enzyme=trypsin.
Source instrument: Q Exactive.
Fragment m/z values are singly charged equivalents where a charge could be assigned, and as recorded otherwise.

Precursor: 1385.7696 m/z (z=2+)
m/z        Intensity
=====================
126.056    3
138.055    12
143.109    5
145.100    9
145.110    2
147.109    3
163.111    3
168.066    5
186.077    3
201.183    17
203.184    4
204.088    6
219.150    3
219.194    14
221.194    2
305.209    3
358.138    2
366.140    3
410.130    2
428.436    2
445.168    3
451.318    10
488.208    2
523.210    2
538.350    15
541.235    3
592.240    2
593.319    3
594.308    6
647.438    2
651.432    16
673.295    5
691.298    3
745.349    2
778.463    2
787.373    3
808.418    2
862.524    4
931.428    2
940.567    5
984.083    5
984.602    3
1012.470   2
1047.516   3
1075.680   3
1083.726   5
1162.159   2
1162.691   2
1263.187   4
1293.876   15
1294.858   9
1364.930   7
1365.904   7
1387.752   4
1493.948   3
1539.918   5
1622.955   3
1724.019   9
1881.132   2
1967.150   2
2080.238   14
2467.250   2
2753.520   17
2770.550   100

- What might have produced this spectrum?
  VFSNGADLSGVTEEAPLK[+304.2054]LSK[+304.2054], probability 99%

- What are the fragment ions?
  2770.550 p | 651.432 y3 | 1293.876 y6 | 538.350 y2 | 2080.238 y14 | 451.318 y1 | 1724.019 y10 | 1364.930 y7 | 1083.726 y4 | 673.295 b7-H2O | 984.083 y13++ | 940.567 y12++ | 862.524 y10++ | 219.150 a2 | 1493.948 y8 | 305.209 cleaved tag | 787.373 b8-NH3 | 1047.516 b11 | 691.298 b7 | 931.428 b10-NH3 | 1967.150 y13 | 358.138 int(NGAD) | 1162.159 y17++ | 488.208 b5-NH3

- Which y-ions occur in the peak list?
  y1, y2, y3, y4, y6, y7, y8, y10, y12, y13, y14 and y17.

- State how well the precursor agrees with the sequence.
  The mass error is -4.6 ppm, as the calculated m/z is 1385.7760.